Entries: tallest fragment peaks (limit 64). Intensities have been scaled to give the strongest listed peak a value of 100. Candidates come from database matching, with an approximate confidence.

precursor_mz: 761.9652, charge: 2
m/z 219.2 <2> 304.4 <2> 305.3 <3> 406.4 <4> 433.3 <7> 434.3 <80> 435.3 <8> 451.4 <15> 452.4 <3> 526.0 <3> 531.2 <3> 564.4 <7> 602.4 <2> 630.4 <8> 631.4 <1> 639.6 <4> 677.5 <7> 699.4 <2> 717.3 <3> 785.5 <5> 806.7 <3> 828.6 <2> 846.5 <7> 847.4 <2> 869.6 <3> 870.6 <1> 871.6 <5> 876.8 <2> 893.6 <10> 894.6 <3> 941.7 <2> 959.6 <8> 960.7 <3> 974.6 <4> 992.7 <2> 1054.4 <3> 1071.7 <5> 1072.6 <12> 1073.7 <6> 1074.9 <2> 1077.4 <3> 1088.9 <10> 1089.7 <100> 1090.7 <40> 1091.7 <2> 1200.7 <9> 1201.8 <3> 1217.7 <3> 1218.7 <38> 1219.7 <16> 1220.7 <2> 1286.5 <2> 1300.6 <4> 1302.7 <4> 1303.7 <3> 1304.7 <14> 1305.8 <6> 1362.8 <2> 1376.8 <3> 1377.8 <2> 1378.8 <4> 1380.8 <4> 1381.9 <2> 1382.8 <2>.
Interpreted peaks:
451.4: y1
564.4: y2
677.5: y3
806.7: y4
893.6: y5
992.7: y6
1089.7: y7
434.3: b1
531.2: b2
630.4: b3
717.3: b4
846.5: b5
959.6: b6
1072.6: b7
433.3: y1-H2O
974.6: y6-H2O
1071.7: y7-H2O
699.4: b4-H2O
828.6: b5-H2O
406.4: a1
602.4: a3
435.3: b1 isotope
452.4: y1 isotope
631.4: b3 isotope
847.4: b5 isotope
894.6: y5 isotope
960.7: b6 isotope
1073.7: b7 isotope
1090.7: y7 isotope
Match: [iTRAQ8plex]-EPVSELLK[iTRAQ8plex]
Certainty: confident, 99%
Molecular formula: C55[13C]14H119N15[15N]2O20
Precursor mass error: -4.5 ppm
Share of listed intensity explained: 67%
Bond coverage: 7 of 7
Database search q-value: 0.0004
Residues whose order the peaks leave open: none

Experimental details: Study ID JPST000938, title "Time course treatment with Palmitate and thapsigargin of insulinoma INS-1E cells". The sample analysed here came from Rattus rattus. Sample details: material: INS-1E insulinoma cells; strain: INS-1E. Proteolysis was carried out with trypsin. Spectra were acquired by CID fragmentation; the instrument was LTQ Orbitrap Velos. Fragment masses are of low resolution, good to about 0.5 m/z.